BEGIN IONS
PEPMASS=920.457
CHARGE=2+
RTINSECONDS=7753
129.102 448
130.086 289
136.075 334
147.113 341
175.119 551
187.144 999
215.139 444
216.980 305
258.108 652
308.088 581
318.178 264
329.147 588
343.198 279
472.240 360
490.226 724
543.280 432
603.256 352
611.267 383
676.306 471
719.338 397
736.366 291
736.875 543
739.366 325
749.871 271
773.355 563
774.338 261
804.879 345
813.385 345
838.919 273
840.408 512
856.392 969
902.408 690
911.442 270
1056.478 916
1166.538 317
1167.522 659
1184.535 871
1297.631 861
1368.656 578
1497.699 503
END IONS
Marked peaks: 147.113 is y1 +K, 611.267 is y5, 739.366 is y6 +K, 840.408 is y7 +T, 1056.478 is y9 +SE, 1184.535 is y10 +Q, 1297.631 is y11 +I, 1368.656 is y12 +A, 1497.699 is y13 +E, 813.385 is y14^2 +Q, 215.139 is b2 +TL, 343.198 is b3 +Q, 472.240 is b4 +E, 543.280 is b5 +A, 129.102 is y1-H2O, 130.086 is y1-NH3, 1166.538 is y10-H2O, 1167.522 is y10-NH3, 804.879 is y14-NH3^2, 187.144 is a2, 911.442 is prec-H2O^2, 258.108 is int QE, 329.147 is int QEA, 136.075 is Imm-Y
Proposed peptide: TLQEAIQSETKGDYEK - almost certain, 99%
Theoretical neutral mass: 1838.8898 Da | Explained intensity: 62% | Bonds covered: 10 of 15 | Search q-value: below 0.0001 | Precursor neutral mass: 1838.899 Da | Residues the ladder does not order: T1-L2, S8-E9, G12-E15

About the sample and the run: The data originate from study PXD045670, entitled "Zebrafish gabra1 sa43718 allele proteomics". The biological source of the sample is Danio rerio. Experimental condition: material: whole brain homogenate. Proteins were proteolysed with trypsin. What were the spectra measured on? Q Exactive.